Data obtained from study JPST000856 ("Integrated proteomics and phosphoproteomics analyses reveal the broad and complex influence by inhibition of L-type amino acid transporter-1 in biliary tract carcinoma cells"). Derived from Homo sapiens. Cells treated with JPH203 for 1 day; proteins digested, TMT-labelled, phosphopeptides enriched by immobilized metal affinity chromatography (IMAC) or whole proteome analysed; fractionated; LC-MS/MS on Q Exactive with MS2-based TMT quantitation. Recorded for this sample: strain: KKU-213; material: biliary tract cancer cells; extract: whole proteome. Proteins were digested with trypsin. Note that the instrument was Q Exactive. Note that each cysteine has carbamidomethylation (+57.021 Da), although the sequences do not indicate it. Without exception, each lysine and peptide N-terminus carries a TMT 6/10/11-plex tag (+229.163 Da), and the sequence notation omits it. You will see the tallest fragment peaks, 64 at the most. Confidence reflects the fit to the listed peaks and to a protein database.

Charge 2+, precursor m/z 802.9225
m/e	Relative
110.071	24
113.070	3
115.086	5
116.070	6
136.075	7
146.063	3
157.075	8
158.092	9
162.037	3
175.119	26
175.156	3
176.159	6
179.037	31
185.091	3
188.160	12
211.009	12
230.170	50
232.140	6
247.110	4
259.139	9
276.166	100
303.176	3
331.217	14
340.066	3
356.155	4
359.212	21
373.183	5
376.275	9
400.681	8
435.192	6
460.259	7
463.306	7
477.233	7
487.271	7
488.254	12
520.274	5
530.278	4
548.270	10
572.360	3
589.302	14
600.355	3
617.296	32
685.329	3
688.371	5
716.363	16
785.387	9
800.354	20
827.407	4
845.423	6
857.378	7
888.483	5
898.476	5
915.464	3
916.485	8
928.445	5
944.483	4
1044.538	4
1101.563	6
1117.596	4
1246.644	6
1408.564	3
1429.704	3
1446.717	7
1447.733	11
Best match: EEEVSLQGIN(deam)TR (confidence 0.80) or EEEVSLQGINTR at M+1 (confidence 0.20)
Deamidation and a 13C precursor both add about 1 Da.
Protein's organism: Homo sapiens
Neutral mass: 1603.830 Da
Peak annotations, assuming the first: 276.166 (y2) | 230.170 (cleaved tag) | 617.296 (b3) | 175.119 (y1) | 359.212 (b1) | 716.363 (b4) | 589.302 (a3) | 331.217 (a1) | 488.254 (b2) | 158.092 (y1-NH3) | 259.139 (y2-NH3) | 785.387 (b5-H2O) | 916.485 (b6) | 460.259 (a2) | 1101.563 (b8) | 688.371 (a4) | 898.476 (b6-H2O) | 888.483 (a6) | 373.183 (y3-H2O) | 1044.538 (b7)